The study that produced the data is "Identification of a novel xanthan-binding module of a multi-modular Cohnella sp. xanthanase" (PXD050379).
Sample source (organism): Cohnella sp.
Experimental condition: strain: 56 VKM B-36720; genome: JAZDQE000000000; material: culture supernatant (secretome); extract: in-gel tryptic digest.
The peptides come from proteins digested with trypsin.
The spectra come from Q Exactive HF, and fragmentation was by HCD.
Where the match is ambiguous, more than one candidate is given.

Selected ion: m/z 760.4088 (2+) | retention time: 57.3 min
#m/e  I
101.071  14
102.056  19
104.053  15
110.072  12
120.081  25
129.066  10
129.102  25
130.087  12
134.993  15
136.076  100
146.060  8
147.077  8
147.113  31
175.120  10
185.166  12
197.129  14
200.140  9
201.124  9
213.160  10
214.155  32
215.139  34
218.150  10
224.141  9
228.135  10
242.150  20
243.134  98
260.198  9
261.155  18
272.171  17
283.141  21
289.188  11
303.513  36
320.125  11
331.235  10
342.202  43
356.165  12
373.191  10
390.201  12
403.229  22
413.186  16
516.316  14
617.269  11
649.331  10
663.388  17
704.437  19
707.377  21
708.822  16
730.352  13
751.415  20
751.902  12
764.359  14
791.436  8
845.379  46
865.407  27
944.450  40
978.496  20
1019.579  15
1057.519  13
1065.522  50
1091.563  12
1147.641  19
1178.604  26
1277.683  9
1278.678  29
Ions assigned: y1+ +K = 147.113; y2+ +L = 260.198; y3+ +A = 331.235; y6+ +PYI = 704.437; y9+ +SDL = 1019.579; y11+ +GA = 1147.641; y12+ +M = 1278.678; b2+ +QL = 242.150; b3+ +M = 373.191; y1-H2O+ = 129.102; y1-NH3+ = 130.087; b2-H2O+ = 224.141; b3-NH3+ = 356.165; b4-NH3+ = 413.186; a1+ = 101.071; a2+ = 214.155; precursor-H2O++ = 751.415; precursor-NH3++ = 751.902; M immonium = 104.053; Y immonium = 136.076
Assignment: QLMGASDLPYIALK (90%)
Modifications: none
Formula: C69H114N16O20S
Error: -5.6 ppm
Explained intensity: 33%
Specificity: one end was not made by the enzyme
Residues whose order the peaks leave open: Q1-L2, G4-A5, S6-L8, P9-I11